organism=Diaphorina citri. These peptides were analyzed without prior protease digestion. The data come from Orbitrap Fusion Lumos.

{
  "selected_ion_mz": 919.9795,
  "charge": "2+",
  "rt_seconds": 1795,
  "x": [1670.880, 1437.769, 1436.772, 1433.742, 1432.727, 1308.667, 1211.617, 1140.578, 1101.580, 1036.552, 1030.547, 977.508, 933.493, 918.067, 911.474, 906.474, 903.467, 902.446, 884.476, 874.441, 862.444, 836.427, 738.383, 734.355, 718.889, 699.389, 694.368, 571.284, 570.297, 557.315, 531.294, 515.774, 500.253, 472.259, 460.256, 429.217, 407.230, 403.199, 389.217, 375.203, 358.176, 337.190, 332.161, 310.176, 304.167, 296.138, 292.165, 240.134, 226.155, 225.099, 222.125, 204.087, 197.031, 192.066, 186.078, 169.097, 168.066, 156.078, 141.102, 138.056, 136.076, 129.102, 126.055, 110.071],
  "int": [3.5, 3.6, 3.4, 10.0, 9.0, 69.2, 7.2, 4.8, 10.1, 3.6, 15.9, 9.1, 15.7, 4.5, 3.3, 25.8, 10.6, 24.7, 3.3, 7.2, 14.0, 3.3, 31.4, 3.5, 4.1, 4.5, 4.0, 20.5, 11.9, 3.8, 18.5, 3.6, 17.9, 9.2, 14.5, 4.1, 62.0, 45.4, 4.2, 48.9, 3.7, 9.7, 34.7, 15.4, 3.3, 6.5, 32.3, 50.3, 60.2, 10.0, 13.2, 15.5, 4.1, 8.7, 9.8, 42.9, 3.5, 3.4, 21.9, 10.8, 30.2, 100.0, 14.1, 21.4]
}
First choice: APAYKPAYAPAPAYPKY, probability 0.99
Molecular formula: C91H127N19O22
Calculated mass: 1837.9403 Da
Error: +2.3 ppm
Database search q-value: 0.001
Marked peaks: 310.176 -> y2, 407.230 -> y3, 570.297 -> y4, 738.383 -> y6, 906.474 -> y8, 977.508 -> y9, 1140.578 -> y10, 1211.617 -> y11, 1308.667 -> y12, 1436.772 -> y13, 718.889 -> y13(2+), 1670.880 -> y15, 884.476 -> y16(2+), 169.097 -> b2, 240.134 -> b3, 403.199 -> b4, 531.294 -> b5, 699.389 -> b7, 862.444 -> b8, 933.493 -> b9, 1030.547 -> b10, 515.774 -> b10(2+), 1101.580 -> b11, 1432.727 -> b14, 292.165 -> y2-H2O, 389.217 -> y3-H2O, 222.125 -> b3-H2O, 141.102 -> a2, 375.203 -> a4, 911.474 -> precursor-NH3(2+), 226.155 -> internal KP, 332.161 -> internal PAY, 337.190 -> internal APAP, 429.217 -> internal PAYP, 460.256 -> internal PAYK, 500.253 -> internal PAYAP, 136.076 -> immonium Y, 1433.742 -> b14+i, 1437.769 -> y13+i